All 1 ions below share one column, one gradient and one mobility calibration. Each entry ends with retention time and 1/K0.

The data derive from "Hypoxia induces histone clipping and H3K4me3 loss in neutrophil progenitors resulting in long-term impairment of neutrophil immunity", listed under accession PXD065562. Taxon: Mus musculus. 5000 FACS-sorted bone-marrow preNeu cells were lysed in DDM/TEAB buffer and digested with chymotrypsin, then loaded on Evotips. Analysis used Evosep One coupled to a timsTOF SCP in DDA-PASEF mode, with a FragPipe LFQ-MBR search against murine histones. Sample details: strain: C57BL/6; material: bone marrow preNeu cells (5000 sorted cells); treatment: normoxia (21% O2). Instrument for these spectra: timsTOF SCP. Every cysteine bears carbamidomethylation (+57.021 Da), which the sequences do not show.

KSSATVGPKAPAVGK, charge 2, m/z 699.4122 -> 1/K0 1.032, RT 13.1 min